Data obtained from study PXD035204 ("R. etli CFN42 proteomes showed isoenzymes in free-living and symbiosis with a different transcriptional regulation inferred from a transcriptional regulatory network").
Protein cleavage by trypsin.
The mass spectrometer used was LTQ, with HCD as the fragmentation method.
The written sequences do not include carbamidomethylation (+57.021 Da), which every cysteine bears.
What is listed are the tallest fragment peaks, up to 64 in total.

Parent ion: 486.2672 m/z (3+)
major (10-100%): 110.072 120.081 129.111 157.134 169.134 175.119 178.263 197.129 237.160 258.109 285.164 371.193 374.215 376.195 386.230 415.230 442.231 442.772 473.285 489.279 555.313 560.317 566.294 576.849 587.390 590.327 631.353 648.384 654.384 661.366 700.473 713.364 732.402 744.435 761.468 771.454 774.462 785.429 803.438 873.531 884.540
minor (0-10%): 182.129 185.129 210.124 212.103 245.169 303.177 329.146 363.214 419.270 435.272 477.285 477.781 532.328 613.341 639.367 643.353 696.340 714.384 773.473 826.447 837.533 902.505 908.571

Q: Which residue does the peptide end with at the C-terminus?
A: That is arginine (R).

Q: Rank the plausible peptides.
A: GPSPNLFLASVAQR (99%)

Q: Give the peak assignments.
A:
mz,ion
631.353,y6
560.317,y5
175.119,y1
374.215,y3
120.081,immonium F
713.364,b7
566.294,b6
744.435,y7
473.285,y4
303.177,y2
613.341,y6-H2O
696.340,b7-NH3
826.447,b8
643.353,y12-NH3 2+
Apparently also in the isolation window: IADAALVAAATLSNR/3 at m/z 486.28, with b2 185.129, b4 371.193, y3 376.195, b5 442.231, y4 489.279, b6 555.313, y5 590.327, b7 654.384, y6 661.366, y7 732.402, y8 803.438, y9 902.505